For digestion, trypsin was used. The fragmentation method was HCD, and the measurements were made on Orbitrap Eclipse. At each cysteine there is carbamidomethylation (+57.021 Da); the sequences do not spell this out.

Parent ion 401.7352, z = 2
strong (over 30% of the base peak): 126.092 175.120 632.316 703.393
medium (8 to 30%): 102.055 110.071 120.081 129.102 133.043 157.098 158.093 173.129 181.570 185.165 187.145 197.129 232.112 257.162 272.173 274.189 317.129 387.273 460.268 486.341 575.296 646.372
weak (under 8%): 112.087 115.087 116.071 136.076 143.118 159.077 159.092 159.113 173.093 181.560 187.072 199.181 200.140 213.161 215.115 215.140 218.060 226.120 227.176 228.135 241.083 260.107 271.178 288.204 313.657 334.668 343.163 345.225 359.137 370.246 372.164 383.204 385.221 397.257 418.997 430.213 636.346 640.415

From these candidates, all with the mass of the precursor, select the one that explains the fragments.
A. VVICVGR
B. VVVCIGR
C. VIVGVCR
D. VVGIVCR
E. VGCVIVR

VGCVIVR, option E. In terms of matched b and y ions, the counts are 2 for A, 3 for B, 3 for C, 2 for D and 8 for E.

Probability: 99%
Explained peaks: R-NH3 immonium 112.087; a2 129.102; C(cam) immonium 133.043; b2 157.098; y1-NH3 158.093; y1 175.120; internal VI-CO 185.165; internal VI 213.161; internal GC 218.060; internal CV-CO 232.112; y2-NH3 257.162; internal CV 260.107; y2 274.189; b3 317.129; y3-NH3 370.246; y3 387.273; internal GCVI 430.213; y4 486.341; y5 646.372; y6 703.393